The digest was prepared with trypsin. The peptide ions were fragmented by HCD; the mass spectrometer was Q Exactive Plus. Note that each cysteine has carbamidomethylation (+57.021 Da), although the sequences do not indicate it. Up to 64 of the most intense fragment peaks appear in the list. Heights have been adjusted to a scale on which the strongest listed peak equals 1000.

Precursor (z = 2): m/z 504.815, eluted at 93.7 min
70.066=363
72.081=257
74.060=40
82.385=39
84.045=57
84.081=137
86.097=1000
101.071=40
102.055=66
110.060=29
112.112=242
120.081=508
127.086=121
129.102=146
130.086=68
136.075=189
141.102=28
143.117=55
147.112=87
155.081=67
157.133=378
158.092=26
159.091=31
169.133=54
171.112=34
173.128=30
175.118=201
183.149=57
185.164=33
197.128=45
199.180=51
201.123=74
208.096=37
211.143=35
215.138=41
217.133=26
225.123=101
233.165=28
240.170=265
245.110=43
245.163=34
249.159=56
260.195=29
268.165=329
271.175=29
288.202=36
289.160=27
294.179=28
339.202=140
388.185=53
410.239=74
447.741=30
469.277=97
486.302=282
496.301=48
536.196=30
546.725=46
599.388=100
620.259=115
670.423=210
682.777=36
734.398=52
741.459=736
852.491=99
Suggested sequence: [Delta:H(2)C(2)]-IQAALPTLR
Certainty: 0.90
Modifications: an acetaldehyde adduct on the N-terminus; Monoisotopic mass: 1007.6128 Da; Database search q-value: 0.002; Stretches of unproven order: I1-Q2, P6-T7
Interpreted peaks: [(70.066, "imm. P"), (74.060, "imm. T"), (84.045, "imm. Q-NH3"), (86.097, "imm. L/I"), (101.071, "imm. Q"), (112.112, "a(1)"), (158.092, "y(1)-NH3"), (175.118, "y(1)"), (183.149, "internal LP-CO"), (197.128, "internal TL-H2O"), (211.143, "internal LP"), (215.138, "internal TL"), (240.170, "a(2)"), (268.165, "b(2)"), (271.175, "y(2)-NH3"), (288.202, "y(2)"), (339.202, "b(3)"), (410.239, "b(4)"), (469.277, "y(4)-NH3"), (486.302, "y(4)"), (496.301, "precursor-NH3(2+)"), (599.388, "y(5)"), (670.423, "y(6)"), (741.459, "y(7)"), (852.491, "y(8)-NH3")]